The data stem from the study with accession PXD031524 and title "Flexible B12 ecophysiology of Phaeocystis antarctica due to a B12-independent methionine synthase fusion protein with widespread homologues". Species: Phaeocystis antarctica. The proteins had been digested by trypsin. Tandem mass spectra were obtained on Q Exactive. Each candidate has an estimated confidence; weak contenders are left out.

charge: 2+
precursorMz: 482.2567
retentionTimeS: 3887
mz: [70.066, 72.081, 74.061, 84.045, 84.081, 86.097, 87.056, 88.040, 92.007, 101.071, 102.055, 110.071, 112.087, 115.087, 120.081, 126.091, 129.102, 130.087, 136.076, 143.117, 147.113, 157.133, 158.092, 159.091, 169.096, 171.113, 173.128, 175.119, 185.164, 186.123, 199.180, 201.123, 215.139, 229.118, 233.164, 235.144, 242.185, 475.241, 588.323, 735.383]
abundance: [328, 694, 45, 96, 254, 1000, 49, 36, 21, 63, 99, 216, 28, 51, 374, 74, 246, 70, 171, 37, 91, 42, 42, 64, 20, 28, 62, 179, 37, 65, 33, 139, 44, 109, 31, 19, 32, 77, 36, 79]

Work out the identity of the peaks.
175.119 [y1+], 475.241 [y3+], 588.323 [y4+], 229.118 [b2+], 158.092 [y1-NH3+], 201.123 [a2+], 72.081 [immonium V], 84.045 [immonium E-H2O], 86.097 [immonium L/I], 87.056 [immonium N], 102.055 [immonium E], 112.087 [immonium R-NH3], 120.081 [immonium F], 159.091 [immonium W]

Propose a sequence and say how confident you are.
VEFIWNR - highly likely

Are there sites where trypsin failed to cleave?
None.

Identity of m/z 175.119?
The m/z 175.119 peak is y1+, meaning the last residue (R), charge 1+.

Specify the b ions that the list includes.
b2.

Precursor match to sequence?
Calculation gives m/z 482.2560, hence an error of +1.5 ppm.